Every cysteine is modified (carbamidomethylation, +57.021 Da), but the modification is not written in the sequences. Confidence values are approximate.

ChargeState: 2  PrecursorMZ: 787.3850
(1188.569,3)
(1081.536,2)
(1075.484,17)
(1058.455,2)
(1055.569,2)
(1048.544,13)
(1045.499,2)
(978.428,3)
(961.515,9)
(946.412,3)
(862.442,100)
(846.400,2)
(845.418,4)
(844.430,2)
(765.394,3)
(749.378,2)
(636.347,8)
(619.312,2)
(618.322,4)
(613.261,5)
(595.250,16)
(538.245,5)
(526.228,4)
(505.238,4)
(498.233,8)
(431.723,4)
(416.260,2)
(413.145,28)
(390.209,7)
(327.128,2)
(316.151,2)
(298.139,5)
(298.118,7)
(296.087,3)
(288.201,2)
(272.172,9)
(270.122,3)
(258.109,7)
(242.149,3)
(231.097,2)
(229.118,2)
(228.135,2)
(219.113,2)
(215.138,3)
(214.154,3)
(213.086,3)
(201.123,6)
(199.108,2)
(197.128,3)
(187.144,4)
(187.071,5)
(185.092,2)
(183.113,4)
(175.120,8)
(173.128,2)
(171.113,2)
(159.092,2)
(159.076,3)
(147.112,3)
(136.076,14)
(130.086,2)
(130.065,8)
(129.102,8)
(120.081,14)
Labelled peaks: 136.076 [immonium Y], 159.092 [immonium W], 173.128 [int LS-CO], 175.120 [y1], 183.113 [int LS-H2O], 197.128 [int VP], 201.123 [int LS], 214.154 [int QL-CO], 229.118 [int DL], 242.149 [int QL], 270.122 [a2], 288.201 [y2], 298.118 [b2], 298.139 [int DLS-H2O], 316.151 [int DLS], 413.145 [b3], 416.260 [y3], 431.723 [y7++], 498.233 [a4], 526.228 [b4], 595.250 [b5-H2O], 613.261 [b5], 619.312 [y5-NH3], 636.347 [y5], 765.394 [y6], 844.430 [y7-H2O], 845.418 [y7-NH3], 862.442 [y7], 961.515 [y8], 978.428 [b9-NH3], 1048.544 [y9]
Top hit: [Gln->pyro-Glu]-QWDLSVPEGYQLR, 99%
Theoretical neutral mass: 1572.7573 Da
Error: -1.1 ppm
Intensity explained: 67%
Neutral mass: 1572.755 Da
Probable co-eluting peptide: GEALTEETDVQLPDNMIDGSAR [z=3] - 187.071 [b2], 258.109 [b3], 390.209 [y4], 505.238 [y5], 618.322 [y6], 1075.484 [y10], 1188.569 [y11]

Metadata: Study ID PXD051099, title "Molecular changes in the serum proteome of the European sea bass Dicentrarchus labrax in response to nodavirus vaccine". The sample analysed here came from Dicentrarchus labrax. Experimental condition: material: blood serum. Enzyme: trypsin. The mass spectrometer used for acquisition was Orbitrap Exploris 480.